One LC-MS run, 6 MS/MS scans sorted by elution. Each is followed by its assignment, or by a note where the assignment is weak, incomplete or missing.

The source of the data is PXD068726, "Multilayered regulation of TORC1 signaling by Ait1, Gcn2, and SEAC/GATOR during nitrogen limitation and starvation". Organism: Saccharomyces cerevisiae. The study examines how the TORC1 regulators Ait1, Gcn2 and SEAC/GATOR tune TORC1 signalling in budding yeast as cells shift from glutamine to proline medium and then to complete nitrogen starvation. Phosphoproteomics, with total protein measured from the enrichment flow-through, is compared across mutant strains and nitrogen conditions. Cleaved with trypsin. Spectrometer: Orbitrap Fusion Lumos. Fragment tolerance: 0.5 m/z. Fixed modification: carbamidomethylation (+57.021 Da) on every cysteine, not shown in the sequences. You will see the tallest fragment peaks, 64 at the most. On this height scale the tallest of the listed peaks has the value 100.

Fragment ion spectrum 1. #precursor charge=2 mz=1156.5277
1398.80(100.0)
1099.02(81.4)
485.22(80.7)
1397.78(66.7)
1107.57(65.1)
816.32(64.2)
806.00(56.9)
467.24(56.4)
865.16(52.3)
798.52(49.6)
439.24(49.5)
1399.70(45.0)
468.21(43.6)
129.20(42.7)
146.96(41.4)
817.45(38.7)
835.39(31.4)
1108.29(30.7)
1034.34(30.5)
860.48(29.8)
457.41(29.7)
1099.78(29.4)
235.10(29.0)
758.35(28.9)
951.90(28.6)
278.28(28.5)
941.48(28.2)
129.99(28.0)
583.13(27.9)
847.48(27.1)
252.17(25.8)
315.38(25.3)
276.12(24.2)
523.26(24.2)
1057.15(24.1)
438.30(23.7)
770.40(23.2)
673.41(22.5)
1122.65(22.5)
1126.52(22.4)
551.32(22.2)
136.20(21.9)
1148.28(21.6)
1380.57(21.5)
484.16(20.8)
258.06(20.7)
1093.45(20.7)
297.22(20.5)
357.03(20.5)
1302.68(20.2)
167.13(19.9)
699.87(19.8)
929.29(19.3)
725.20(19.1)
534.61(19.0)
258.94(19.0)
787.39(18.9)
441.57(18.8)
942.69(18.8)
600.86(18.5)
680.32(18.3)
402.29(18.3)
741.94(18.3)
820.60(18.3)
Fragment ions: 146.96 = y1; 276.12 = y2; 439.24 = y3; 673.41 = y5; 847.48 = y7; 1397.78 = y12; 865.16 = y15^2; 402.29 = b4; 583.13 = b5; 680.32 = b6; 1108.29 = b10; 258.06 = y2-H2O; 1380.57 = y12-NH3; 297.22 = b3-H2O; 485.22 = b5-H3PO4; 1034.34 = b19-H3PO4^2; 816.32 = b8-H3PO4 or y14^2; 136.20 = Y immonium
Peptide: KGEST[Phospho]PPHPPENLSSSFYEK with an M+1 precursor, probability 0.80; else KGES[Phospho]TPPHPPENLSSSFYEK with an M+1 precursor, probability 0.10
Protein: Aspartokinase (HOM3, P10869)
Position in protein: 329-348
Neutral mass: 2311.041 Da (M+1 peak)

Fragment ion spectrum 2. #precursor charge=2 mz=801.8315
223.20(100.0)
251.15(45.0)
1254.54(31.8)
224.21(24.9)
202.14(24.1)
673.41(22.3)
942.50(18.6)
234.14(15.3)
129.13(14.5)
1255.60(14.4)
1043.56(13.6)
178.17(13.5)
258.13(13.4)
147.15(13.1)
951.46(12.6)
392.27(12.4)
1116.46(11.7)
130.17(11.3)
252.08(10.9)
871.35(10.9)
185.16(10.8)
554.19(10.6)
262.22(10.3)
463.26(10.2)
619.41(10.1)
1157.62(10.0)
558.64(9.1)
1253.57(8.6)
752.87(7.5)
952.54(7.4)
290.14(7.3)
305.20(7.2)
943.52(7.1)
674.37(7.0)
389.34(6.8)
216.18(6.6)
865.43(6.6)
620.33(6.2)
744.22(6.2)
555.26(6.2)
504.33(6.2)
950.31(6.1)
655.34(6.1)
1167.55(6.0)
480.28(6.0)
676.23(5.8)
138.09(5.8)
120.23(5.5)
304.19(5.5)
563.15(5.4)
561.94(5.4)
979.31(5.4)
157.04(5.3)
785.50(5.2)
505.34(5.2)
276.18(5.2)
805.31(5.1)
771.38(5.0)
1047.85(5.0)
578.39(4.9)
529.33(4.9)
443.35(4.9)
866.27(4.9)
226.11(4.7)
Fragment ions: 147.15 = y1; 276.18 = y2; 389.34 = y3; 504.33 = y4; 619.41 = y5; 676.23 = y11^2; 251.15 = b2; 554.19 = b5; 129.13 = y1-H2O; 258.13 = y2-H2O; 950.31 = y8-H3PO4; 1253.57 = y11-H3PO4; 234.14 = b2-NH3; 443.35 = b8-H3PO4^2; 223.20 = a2; 673.41 = a6; 120.23 = F immonium
Peptide: HISTDFS[Phospho]DDDLEK with an M+1 precursor, probability 0.80; else HIS[Phospho]TDFSDDDLEK with an M+1 precursor, probability 0.10; else HIST[Phospho]DFSDDDLEK with an M+1 precursor, probability 0.05
Protein: Transcription factor SPN1 (SPN1, Q06505)
Position in protein: 83-95
Neutral mass: 1601.648 Da (M+1 peak)

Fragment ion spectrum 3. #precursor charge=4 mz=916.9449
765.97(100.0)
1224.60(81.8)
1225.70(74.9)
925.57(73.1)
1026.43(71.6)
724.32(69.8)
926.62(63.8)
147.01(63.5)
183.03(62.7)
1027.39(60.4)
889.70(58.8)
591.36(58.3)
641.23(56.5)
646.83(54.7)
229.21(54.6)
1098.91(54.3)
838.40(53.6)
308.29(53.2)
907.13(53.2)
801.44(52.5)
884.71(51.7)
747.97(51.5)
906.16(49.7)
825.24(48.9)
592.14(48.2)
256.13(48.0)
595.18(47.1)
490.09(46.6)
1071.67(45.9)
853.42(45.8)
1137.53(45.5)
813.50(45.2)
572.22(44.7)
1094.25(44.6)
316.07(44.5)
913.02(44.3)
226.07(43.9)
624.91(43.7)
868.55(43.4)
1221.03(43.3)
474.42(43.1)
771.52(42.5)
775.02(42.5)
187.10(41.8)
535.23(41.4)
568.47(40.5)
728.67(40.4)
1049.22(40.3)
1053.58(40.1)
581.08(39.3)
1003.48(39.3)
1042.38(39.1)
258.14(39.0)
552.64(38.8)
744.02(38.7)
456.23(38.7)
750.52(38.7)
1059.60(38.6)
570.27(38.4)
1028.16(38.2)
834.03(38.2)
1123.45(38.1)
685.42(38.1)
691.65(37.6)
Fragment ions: 724.32 = y6; 838.40 = y7; 1026.43 = y9; 1224.60 = y11; 229.21 = b2; 316.07 = b3; 1221.03 = b23^2; 925.57 = y8 or b9; 1225.70 = y11 iso1
Peptide: LDSSSPNSHPHPSGLNS[Phospho]PKLPPLPTTSNSNFNSR with an M+1 precursor, probability 0.50; else LDSSS[Phospho]PNSHPHPSGLNSPKLPPLPTTSNSNFNSR with an M+1 precursor, probability 0.15; else LDSSSPNSHPHPS[Phospho]GLNSPKLPPLPTTSNSNFNSR with an M+1 precursor, probability 0.10; else LDSSSPNS[Phospho]HPHPSGLNSPKLPPLPTTSNSNFNSR with an M+1 precursor, probability 0.05
Protein: Ingression protein 1 (INN1, P53901)
Position in protein: 360-393
Neutral mass: 3663.750 Da (M+1 peak)

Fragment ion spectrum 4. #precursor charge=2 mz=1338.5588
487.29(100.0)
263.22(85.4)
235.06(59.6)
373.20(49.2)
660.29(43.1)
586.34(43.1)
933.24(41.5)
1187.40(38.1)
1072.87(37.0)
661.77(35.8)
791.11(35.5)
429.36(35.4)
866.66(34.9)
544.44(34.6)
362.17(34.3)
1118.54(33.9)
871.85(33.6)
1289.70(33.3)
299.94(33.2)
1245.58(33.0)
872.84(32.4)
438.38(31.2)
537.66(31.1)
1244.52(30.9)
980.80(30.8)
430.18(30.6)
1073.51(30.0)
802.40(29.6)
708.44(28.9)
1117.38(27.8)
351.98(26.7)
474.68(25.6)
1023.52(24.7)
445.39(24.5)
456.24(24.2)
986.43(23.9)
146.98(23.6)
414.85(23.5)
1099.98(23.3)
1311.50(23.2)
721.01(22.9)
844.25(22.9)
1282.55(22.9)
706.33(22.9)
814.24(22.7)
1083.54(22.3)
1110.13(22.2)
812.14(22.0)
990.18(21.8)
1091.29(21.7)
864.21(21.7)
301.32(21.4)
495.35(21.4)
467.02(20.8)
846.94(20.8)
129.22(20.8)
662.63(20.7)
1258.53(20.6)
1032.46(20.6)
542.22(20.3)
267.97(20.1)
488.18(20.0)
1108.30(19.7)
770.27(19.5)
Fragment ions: 146.98 = y1; 373.20 = y3; 487.29 = y5; 586.34 = y6; 1244.52 = y12; 802.40 = y15^2; 263.22 = b2; 362.17 = b3; 1187.40 = b10; 235.06 = a2; 488.18 = y5 iso1
Peptide: DFVALS[Phospho]DDEDEDGKQNCAVGGPEK with an M+1 precursor, probability 0.99
Modifications: phosphorylation on S6
Protein: Bud site selection protein 3 (BUD3, P25558)
Position in protein: 1609-1632
Neutral mass: 2675.103 Da (M+1 peak)

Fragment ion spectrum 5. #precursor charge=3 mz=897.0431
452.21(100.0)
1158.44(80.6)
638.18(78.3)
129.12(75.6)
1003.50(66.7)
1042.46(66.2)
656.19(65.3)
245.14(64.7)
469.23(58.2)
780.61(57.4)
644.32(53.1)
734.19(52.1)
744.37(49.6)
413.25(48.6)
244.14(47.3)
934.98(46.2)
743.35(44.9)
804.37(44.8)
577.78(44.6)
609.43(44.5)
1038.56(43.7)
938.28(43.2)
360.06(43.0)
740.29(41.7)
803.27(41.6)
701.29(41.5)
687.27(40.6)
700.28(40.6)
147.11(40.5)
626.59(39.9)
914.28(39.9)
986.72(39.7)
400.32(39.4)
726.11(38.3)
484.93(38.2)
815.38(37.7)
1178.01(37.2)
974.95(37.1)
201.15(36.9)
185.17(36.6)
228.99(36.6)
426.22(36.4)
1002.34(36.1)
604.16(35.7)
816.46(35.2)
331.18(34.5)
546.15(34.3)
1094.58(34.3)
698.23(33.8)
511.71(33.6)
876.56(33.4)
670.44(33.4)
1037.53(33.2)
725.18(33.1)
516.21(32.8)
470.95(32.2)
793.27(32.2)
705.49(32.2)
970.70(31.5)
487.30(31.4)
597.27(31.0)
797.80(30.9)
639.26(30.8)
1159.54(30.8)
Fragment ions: 147.11 = y1; 331.18 = y3; 656.19 = y6; 803.27 = y7; 1002.34 = y9; 1158.44 = y11; 701.29 = y13^2; 644.32 = b6; 743.35 = b7; 129.12 = y1-H2O; 1003.50 = y10-H3PO4; 201.15 = a2; 1159.54 = y11 iso1
Peptide: VEEDGNVADEDDEIGVAQM[Oxidation]ASS[Phospho]PSK with an M+1 precursor, probability 0.95
Modifications: oxidation on M19 and phosphorylation on S22
Protein: Kelch repeat-containing protein 1 (KEL1, P38853)
Position in protein: 668-692
Neutral mass: 2688.107 Da (M+1 peak)

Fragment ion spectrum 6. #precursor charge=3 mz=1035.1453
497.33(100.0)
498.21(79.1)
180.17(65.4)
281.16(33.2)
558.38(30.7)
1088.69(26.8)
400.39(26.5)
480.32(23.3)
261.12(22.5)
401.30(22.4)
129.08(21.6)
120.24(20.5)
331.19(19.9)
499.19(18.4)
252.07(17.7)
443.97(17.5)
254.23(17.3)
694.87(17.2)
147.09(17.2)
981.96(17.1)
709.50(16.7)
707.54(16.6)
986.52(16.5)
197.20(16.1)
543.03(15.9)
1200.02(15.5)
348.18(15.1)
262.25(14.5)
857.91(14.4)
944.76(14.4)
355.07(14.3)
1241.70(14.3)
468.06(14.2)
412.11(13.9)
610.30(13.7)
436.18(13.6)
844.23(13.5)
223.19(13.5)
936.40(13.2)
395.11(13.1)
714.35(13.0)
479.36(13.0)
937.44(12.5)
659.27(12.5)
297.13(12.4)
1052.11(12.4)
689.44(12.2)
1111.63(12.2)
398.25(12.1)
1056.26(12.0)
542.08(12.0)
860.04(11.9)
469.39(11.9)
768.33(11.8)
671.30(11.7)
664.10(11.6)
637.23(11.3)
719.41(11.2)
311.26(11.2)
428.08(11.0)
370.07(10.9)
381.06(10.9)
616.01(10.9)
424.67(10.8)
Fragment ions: 147.09 = y1; 261.12 = y2; 348.18 = y3; 558.38 = y5; 400.39 = y7^2; 443.97 = y8^2; 1088.69 = y10; 398.25 = b3; 542.08 = b5; 689.44 = b6; 129.08 = y1-H2O; 331.19 = y3-NH3; 223.19 = a2; 370.07 = a3; 671.30 = y6 or b6-H2O; 120.24 = F immonium
Peptide: SYM[Oxidation]SGFFTGGNS[Phospho]PMINNLSDSKLPISNK with an M+1 precursor, probability 0.60; else SYM[Oxidation]SGFFT[Phospho]GGNSPMINNLSDSKLPISNK with an M+1 precursor, probability 0.10; else SYM[Oxidation]SGFFTGGNSPMINNLS[Phospho]DSKLPISNK with an M+1 precursor, probability 0.05; else SYM[Oxidation]SGFFTGGNSPMINNLSDS[Phospho]KLPISNK with an M+1 precursor, probability 0.05
Protein: Vacuolar basic amino acid transporter VSB1 (VSB1, P53273)
Position in protein: 48-75
Neutral mass: 3102.414 Da (M+1 peak)